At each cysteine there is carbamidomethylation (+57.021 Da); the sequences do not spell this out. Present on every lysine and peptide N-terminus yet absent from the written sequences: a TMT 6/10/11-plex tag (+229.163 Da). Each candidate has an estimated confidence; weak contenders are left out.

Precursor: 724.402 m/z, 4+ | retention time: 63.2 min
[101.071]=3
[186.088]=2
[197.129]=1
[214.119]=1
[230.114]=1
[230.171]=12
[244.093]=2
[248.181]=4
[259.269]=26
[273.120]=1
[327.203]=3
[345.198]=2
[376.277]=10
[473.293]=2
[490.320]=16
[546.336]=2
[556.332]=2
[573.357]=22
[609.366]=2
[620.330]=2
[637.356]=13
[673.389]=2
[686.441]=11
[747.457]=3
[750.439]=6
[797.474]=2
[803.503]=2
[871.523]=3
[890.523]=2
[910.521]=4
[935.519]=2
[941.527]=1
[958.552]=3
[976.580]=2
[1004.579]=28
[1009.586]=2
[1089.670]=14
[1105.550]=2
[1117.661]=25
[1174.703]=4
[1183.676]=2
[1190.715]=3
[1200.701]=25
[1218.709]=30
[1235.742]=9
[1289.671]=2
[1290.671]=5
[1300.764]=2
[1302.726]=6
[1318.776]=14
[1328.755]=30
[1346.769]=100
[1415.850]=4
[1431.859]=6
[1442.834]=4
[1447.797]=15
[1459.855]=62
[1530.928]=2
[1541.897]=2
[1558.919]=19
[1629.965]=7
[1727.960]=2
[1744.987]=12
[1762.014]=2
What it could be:
1. DKTSNITQLVADQSGQIM(ox)NK - confident
Formula: C114[13C]12H215N30[15N]3O41S
Explained intensity: 85%
Protein match: Uncharacterized protein YtxH (ytxH, P40780)
Location: 72-91
Protein's organism: Bacillus subtilis
Matched peaks: 1346.769 [b8], 1459.855 [b9], 1218.709 [b7], 1328.755 [b8-H2O], 1004.579 [b5], 1200.701 [b7-H2O], 1117.661 [b6], 573.357 [y3-CH4SO], 1558.919 [b10], 490.320 [y2], 1447.797 [p++], 1089.670 [a6], 1318.776 [a8], 637.356 [y3], 1744.987 [b12], 230.171 [cleaved tag], 686.441 [y4-CH4SO], 376.277 [y1], 1629.965 [b11], 1431.859 [a9], 750.439 [y4], 1442.834 [b9-NH3], 958.552 [y7-CH4SO], 101.071 [Imm-Q], 871.523 [y6-CH4SO], 1190.715 [a7], 473.293 [y2-NH3], 976.580 [a5], 1530.928 [a10], 244.093 [DQ internal], 186.088 [GQ internal], 935.519 [y6], 345.198 [b1], 803.503 [b3], 1541.897 [b10-NH3], 620.330 [y3-NH3], 1727.960 [b12-NH3], 273.120 [QSG internal], 230.114 [TQ internal]

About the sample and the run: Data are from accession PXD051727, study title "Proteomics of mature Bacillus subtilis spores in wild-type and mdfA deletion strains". Sample from Bacillus subtilis PY79. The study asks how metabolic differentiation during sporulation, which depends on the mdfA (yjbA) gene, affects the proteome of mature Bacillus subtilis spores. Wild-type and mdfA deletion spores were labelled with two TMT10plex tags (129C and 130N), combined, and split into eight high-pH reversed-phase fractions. Experimental condition: strain: PY79; material: mature spores; extract: high pH reversed-phase peptide fraction; fraction: 6. Protease: trypsin. Run on Orbitrap Fusion.